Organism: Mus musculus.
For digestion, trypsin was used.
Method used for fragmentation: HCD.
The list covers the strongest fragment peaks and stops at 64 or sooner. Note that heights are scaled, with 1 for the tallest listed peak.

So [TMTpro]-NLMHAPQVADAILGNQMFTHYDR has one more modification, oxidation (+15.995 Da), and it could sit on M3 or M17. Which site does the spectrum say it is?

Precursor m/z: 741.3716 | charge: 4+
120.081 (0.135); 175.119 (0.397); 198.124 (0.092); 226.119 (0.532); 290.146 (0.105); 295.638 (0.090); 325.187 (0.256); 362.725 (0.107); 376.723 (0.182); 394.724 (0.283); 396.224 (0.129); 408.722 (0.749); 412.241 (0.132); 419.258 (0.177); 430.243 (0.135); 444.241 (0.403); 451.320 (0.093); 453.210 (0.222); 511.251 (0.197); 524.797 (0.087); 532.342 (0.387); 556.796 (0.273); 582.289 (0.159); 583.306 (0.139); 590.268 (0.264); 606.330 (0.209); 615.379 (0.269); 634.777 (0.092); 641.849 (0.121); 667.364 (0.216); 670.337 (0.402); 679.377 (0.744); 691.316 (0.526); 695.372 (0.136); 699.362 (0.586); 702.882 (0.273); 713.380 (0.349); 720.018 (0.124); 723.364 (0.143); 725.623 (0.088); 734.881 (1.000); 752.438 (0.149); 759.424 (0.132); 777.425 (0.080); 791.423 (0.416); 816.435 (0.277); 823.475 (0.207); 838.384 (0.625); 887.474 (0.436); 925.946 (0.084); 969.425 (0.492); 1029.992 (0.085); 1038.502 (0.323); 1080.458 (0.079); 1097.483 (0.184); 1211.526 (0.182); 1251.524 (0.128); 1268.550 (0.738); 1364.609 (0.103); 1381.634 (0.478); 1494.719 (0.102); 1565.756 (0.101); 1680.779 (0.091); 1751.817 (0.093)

Checked against b4^2+ at 408.722, b3 at 679.377 and b11^2+ at 734.881: M3 fits, no fit for M17. M3 is the modified position, so the peptide reads [TMTpro]-NLM[Oxidation]HAPQVADAILGNQMFTHYDR.

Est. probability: 99%
Assigned peaks:
- imm. F, 120.081
- y1, 175.119
- PQ-CO internal, 198.124
- PQ internal, 226.119
- y2, 290.146
- y4^2+, 295.638
- PQV internal, 325.187
- APQV internal, 396.224
- b4^2+, 408.722
- b1, 419.258
- b5^2+, 444.241
- y3, 453.210
- PQVAD internal, 511.251
- b2, 532.342
- b7^2+, 556.796
- PQVADA internal, 582.289
- y4, 590.268
- b8^2+, 606.330
- b3-CH4SO, 615.379
- y10^2+, 634.777
- b9^2+, 641.849
- b3, 679.377
- y5, 691.316
- b10^2+, 699.362
- b11^2+, 734.881
- b4-CH4SO, 752.438
- b12^2+, 791.423
- b4, 816.435
- b5-CH4SO, 823.475
- y6, 838.384
- b5, 887.474
- y16^2+, 925.946
- y7, 969.425
- y18-NH3^2+, 1029.992
- y18^2+, 1038.502
- y8-NH3, 1080.458
- y8, 1097.483
- y9, 1211.526
- y10-NH3, 1251.524
- y10, 1268.550
- y11-NH3, 1364.609
- y11, 1381.634
- y12, 1494.719
- y13, 1565.756
- y14, 1680.779
- y15, 1751.817